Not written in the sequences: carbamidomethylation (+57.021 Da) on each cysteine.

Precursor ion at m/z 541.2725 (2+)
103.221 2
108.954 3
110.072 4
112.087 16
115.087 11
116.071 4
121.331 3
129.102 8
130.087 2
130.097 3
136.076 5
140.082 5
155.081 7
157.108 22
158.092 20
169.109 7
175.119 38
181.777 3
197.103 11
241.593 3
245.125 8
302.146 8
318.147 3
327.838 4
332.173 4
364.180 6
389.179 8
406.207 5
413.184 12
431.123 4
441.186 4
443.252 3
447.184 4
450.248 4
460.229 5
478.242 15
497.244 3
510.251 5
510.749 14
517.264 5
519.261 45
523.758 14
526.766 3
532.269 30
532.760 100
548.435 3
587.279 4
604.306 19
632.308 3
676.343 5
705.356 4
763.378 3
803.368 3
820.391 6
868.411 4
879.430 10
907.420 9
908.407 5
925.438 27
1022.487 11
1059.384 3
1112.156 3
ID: RGYTPTSGSR
Certainty: 99%
Mods: none; Elemental formula: C44H72N16O16; Calculated mass: 1080.5312 Da; Precursor mass error: -0.7 ppm; Share of listed intensity explained: 64%; Bond coverage: 8 of 9; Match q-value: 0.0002; Protein match: Beta-2-glycoprotein 1 (LOC106564885, A0A1S3L7B6); Protein positions: 55-64; Species: Salmo salar
Fragment annotation: [(112.09, "Imm-R-17"), (136.08, "Imm-Y"), (157.11, "y1-18"), (158.09, "y1-17"), (175.12, "y1"), (197.10, "b2-17"), (245.13, "y2-17"), (302.15, "y3-17"), (389.18, "y4-17"), (406.21, "y4"), (450.25, "a4"), (460.23, "b4-18"), (478.24, "b4"), (532.27, "prec-18^2+"), (532.76, "prec-17^2+"), (587.28, "y6-17"), (604.31, "y6"), (676.34, "b6"), (705.36, "y7"), (763.38, "b7"), (803.37, "b8-17"), (820.39, "b8"), (868.41, "y8"), (879.43, "a9"), (907.42, "b9"), (908.41, "y9-17"), (925.44, "y9")]

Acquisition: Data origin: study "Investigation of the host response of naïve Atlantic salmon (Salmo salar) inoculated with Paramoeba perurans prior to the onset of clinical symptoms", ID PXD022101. Source species: Salmo salar. enzyme=trypsin. MS2 spectra: HCD, acquired on Q Exactive.